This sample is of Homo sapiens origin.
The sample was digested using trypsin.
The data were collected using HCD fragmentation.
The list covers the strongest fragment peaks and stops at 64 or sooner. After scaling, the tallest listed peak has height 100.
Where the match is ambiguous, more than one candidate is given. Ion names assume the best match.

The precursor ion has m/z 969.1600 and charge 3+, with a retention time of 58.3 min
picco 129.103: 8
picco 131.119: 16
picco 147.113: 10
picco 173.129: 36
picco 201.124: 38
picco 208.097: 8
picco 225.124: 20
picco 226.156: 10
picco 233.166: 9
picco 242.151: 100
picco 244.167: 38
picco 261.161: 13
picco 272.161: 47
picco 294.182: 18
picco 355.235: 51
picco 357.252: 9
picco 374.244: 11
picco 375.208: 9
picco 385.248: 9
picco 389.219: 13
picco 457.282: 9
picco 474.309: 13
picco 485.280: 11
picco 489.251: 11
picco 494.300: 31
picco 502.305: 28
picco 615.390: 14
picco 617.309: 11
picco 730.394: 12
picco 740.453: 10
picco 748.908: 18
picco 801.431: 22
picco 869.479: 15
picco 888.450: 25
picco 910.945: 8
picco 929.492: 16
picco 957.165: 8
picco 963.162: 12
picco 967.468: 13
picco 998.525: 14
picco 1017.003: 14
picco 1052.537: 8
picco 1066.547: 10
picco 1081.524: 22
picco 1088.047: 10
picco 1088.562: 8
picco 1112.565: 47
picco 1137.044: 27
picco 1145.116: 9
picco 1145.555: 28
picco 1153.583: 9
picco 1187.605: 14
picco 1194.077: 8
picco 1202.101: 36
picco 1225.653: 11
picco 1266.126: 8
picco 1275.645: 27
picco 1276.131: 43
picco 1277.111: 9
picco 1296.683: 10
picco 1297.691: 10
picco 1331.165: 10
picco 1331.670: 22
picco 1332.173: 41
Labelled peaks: 147.113 -> y1, 244.167 -> y2, 375.208 -> y3, 489.251 -> y4, 617.309 -> y5, 730.394 -> y6, 801.431 -> y7, 929.492 -> y8, 1066.547 -> y9, 1153.583 -> y10, 967.468 -> y17²⁺, 1017.003 -> y18²⁺, 1081.524 -> y19²⁺, 1145.555 -> y20²⁺, 1202.101 -> y21²⁺, 1332.173 -> y23²⁺, 888.450 -> y23³⁺, 242.151 -> b2, 355.235 -> b3, 502.305 -> b4, 615.390 -> b5, 1052.537 -> b18²⁺, 1088.047 -> b19²⁺, 1331.165 -> b23²⁺, 129.103 -> y1-H2O, 226.156 -> y2-H2O, 1137.044 -> y20-NH3²⁺, 225.124 -> b2-NH3, 485.280 -> b4-NH3, 474.309 -> a4, 963.162 -> precursor-NH3³⁺, 233.166 -> int LF-CO, 261.161 -> int LF, 374.244 -> int LFI, 389.219 -> int QLF, 1331.670 -> b23²⁺ isotope
Shortlist:
1. LQLFIQEVNHAVEETSHQALQNMPK selected as M+1 [high]
Modified residues: none; Chemical formula: C127H202N36O40S; Intensity explained: 59%; Protein's organism: Homo sapiens; Measured neutral mass: 2904.458 Da (M+1 peak); Residues the ladder does not order: L1-Q2, N9-T15